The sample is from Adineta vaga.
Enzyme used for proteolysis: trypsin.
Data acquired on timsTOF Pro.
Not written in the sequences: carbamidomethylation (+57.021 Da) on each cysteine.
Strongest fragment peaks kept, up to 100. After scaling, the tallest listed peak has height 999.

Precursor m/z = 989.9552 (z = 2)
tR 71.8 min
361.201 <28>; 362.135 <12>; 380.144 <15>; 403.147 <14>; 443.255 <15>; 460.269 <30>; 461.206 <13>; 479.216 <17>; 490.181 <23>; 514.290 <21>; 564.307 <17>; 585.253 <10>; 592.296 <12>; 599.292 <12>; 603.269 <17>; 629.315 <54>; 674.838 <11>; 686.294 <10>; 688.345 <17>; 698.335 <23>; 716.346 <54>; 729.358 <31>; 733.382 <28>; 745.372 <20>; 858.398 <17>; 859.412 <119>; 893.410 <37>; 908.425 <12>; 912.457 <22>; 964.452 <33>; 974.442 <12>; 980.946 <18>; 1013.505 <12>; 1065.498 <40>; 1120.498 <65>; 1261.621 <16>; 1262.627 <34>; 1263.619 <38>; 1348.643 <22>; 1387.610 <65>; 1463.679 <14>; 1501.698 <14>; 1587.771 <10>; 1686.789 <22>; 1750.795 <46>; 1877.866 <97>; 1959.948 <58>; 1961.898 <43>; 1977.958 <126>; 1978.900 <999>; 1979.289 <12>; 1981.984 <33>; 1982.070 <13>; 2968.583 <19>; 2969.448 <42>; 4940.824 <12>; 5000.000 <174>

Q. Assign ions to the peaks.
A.
y4 599.292
y6 +PY 859.412
y7 +D 974.442
y10 +HEF 1387.610
y13 +SVI 1686.789
y14^2 +E 908.425
b3 +YES 380.144
b4 +V 479.216
b5 +I 592.296
b6 +H 729.358
b7 +E 858.398
b9 +FD 1120.498
b3-H2O 362.135
b4-H2O 461.206
a5 564.307
precursor-H2O^2 980.946
precursor 1978.900

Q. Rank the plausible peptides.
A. YESVIHEFDPYFNYR (confidence 99%)